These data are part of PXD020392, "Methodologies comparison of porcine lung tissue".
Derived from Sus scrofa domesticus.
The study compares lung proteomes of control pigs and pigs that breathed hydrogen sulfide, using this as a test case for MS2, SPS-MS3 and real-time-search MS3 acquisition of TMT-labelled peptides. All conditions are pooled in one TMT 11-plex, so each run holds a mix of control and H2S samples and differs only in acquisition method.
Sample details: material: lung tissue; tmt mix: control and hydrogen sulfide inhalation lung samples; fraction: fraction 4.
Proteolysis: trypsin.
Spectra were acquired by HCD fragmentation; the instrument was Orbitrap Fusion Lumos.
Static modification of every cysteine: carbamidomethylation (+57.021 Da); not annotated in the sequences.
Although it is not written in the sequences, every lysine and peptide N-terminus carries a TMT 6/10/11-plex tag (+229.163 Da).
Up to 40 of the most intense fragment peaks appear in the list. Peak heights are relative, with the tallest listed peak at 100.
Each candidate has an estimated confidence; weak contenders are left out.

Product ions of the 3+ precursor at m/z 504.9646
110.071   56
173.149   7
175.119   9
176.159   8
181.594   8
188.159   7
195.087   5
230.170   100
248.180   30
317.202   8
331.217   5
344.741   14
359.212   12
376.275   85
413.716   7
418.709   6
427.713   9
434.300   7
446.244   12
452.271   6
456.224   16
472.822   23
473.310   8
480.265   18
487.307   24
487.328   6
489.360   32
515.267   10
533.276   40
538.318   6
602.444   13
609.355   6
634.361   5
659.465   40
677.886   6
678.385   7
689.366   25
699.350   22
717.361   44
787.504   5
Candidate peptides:
1. ESSPSHGLLK - 99%
Chemical formula: C61[13C]8H115N15[15N]2O20; Calculated monoisotopic mass: 1511.8713 Da; Precursor mass error: +0.4 ppm; Explained intensity: 70%; Bond coverage: 8 of 9; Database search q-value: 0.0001; Residues the ladder does not order: P4-S5
Matched peaks:
mz,ion
230.170,tag ion
376.275,y1
110.071,imm H
717.361,b5
533.276,b3
659.465,y4
489.360,y2
689.366,a5
699.350,b5-H2O
456.224,b7²⁺
602.444,y3
359.212,b1
446.244,b2
515.267,b3-H2O
427.713,b6²⁺
418.709,b6-H2O²⁺
195.087,int HG
331.217,a1